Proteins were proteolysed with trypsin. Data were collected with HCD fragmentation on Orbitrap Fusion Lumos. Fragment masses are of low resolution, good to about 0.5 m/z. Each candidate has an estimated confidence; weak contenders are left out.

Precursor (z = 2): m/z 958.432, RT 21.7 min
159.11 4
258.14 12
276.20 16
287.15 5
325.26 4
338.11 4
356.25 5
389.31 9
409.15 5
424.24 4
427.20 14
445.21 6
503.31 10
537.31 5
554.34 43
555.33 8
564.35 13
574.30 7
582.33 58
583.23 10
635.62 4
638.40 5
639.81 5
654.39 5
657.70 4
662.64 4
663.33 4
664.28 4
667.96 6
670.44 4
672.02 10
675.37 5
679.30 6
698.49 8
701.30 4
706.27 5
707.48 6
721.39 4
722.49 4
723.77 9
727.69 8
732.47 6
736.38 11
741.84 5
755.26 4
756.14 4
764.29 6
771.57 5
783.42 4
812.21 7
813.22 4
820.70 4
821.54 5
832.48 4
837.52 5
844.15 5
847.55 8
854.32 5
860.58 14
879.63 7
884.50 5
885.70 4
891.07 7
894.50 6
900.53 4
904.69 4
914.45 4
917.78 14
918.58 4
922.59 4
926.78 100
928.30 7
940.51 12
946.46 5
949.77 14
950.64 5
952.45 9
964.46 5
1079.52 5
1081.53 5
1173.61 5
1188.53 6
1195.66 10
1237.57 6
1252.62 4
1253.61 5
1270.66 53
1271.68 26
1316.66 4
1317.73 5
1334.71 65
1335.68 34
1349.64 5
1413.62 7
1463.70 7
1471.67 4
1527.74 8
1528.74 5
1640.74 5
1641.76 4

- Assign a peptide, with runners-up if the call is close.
  SAAGSAHPGTDENM(+15.99)ANIEK
Probability: 0.99

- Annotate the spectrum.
  b2 159.11
y2-H2O 258.14
y2 276.20
b4 287.15
b5-H2O 356.25
y3 389.31
b6-H2O 427.20
b6 445.21
y4 503.31
a7 554.34
b7-H2O 564.35
y5 574.30
b7 582.33
b7 13C 583.23
y12++ 667.96
b14++ 672.02
b8 679.30
y6 721.39
b9 736.38
b10 837.52
y8-H2O 946.46
precursor-H2O++ 949.77
b11 952.45
y8 964.46
y9 1079.52
b12 1081.53
b13 1195.66
y11 1237.57
y12-H2O 1316.66
y12 1334.71
y12 13C 1335.68
b15 1413.62
y13 1471.67
b16 1527.74
b16 13C 1528.74
b17 1640.74
b17 13C 1641.76

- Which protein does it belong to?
  Fe2OG dioxygenase domain-containing protein (Tb11.01.2740, Q383I2), residues 561 to 579.

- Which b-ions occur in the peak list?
  b2, b4, b6, b7, b8, b9, b10, b11, b12, b13, b14, b15, b16 and b17.

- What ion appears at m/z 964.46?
  The identity of the m/z 964.46 peak is y8: the last 8 residues (ENMANIEK), charge 1+.